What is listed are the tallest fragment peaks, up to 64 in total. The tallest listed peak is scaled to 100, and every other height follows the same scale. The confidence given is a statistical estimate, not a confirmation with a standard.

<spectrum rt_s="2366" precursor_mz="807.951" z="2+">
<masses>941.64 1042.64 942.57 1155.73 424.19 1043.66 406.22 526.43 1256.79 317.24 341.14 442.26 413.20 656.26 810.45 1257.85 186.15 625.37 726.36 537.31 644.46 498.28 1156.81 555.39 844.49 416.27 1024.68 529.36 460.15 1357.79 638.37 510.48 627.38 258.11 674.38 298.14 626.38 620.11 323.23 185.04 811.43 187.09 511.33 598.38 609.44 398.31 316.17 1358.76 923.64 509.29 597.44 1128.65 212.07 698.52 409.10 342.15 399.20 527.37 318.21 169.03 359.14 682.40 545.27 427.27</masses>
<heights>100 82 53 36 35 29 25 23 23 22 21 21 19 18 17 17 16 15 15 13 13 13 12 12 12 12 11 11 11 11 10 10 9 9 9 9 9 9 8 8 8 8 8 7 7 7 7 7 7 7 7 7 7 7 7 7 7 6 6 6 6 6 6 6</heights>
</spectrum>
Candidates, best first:
  EGATTLTPSLDLVGKI (prob. 0.99)
Share of listed intensity explained: 63%
Bonds covered: 11 of 15
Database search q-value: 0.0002
Observed mass: 1613.887 Da
Residues the ladder does not order: E1-G2, S9-L10, G14-I16
Assignments:
* 941.64 = y9
* 1042.64 = y10
* 942.57 = y9 isotope
* 1155.73 = y11
* 1043.66 = y10 isotope
* 1256.79 = y12
* 317.24 = y3
* 341.14 = b4-18
* 442.26 = b5-18
* 656.26 = b7-18
* 1257.85 = y12 isotope
* 644.46 = y6
* 1156.81 = y11 isotope
* 555.39 = b6-18
* 844.49 = y8
* 416.27 = y4
* 1024.68 = y10-18
* 529.36 = y5
* 460.15 = b5
* 1357.79 = y13
* 627.38 = y6-17
* 258.11 = b3
* 674.38 = b7
* 620.11 = y12-18^2
* 187.09 = b2
* 398.31 = y4-18
* 1358.76 = y13 isotope
* 923.64 = y9-18
* 169.03 = b2-18
* 359.14 = b4
* 545.27 = a6

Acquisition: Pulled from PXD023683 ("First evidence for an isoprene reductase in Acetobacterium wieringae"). Sample details: organism: enrichment culture (Acetobacterium wieringae and Comamonas sp.); material: cells; medium: H2/bicarbonate minimal medium; treatment: no isoprene; time: 10 days. Protein digestion was performed with trypsin. Note that the data were acquired on Orbitrap Fusion Lumos with HCD fragmentation. The fragment scans are low resolution (about ±0.5 m/z).